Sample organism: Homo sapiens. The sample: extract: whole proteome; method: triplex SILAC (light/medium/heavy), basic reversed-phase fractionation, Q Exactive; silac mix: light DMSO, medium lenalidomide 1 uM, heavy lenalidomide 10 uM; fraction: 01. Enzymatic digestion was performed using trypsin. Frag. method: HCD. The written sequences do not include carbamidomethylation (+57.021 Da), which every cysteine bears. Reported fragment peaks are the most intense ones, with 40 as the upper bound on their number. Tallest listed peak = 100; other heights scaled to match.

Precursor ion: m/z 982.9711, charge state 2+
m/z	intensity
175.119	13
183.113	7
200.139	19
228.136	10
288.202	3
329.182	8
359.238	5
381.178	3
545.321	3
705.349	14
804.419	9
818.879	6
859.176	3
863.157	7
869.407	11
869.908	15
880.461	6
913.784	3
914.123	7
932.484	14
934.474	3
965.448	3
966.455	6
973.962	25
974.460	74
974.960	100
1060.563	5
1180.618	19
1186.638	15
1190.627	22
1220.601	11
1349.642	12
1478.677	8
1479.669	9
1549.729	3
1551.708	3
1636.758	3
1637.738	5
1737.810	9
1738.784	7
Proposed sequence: QVTSAEECKQVCWALR, 99%
PTMs: only the fixed ones
Calculated mass: 1963.9244 Da
Intensity explained: 76%
Backbone bonds with an ion: 14 of 15
Protein: Transportin-3 (TNPO3, Q9Y5L0)
Protein positions: 901-916
Measured neutral mass: 1963.928 Da
Stretches of unproven order: Q1-V2
Fragment annotation:
y1 175.119
a2 200.139
b2 228.136
y2 288.202
b3 329.182
y3 359.238
y4 545.321
y5 705.349
y6 804.419
y13^2 818.879
y14^2 869.407
y14^2 M+1 869.908
y7 932.484
prec-H2O^2 973.962
prec-NH3^2 974.460
prec-NH3^2 M+1 974.960
y8 1060.563
y9 1220.601
y10 1349.642
y11 1478.677
y11 M+1 1479.669
y12 1549.729
y13 1636.758
y14 1737.810